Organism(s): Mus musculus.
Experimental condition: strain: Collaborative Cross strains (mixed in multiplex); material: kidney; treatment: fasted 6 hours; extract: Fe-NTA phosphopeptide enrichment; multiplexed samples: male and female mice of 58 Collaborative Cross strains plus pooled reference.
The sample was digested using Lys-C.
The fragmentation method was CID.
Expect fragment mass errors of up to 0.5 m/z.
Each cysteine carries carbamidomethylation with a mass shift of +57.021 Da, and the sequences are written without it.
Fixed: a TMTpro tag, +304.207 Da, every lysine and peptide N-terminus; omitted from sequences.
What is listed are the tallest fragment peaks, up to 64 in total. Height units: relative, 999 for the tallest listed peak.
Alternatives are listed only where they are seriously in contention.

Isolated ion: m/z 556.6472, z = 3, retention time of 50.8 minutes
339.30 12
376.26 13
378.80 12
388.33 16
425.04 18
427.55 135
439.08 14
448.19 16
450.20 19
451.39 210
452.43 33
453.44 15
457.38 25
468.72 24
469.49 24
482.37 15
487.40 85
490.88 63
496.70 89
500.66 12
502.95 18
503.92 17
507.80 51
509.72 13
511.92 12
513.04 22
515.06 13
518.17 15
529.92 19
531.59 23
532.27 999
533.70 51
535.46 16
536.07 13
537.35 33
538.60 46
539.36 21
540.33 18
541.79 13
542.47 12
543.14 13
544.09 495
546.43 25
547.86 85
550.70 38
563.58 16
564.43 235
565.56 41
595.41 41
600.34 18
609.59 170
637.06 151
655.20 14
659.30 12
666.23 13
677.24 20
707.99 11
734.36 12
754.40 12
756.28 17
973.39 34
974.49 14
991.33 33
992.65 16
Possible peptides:
1. YEGLGS[Phospho]LLK, 95%
Elemental formula: C61[13C]14H125N12[15N]4O23P
Calculated monoisotopic mass: 1666.9192 Da
Explained intensity: 39%
Cleavages seen: 4 of 8
From protein: Dedicator of cytokinesis protein 5 (Dock5, B2RY04)
Protein positions: 1335-1343
Organism: Mus musculus
Precursor neutral mass: 1666.920 Da
Fragment matches: 451.39 is y1 | 452.43 is y1 isotope | 487.40 is b6-H2O^2 or y7-H3PO4^2 | 496.70 is b6^2 | 507.80 is y6^2 | 544.09 is b7-H2O^2 | 546.43 is y2-H2O | 564.43 is y2 | 565.56 is y2 isotope | 609.59 is b8^2 | 991.33 is b6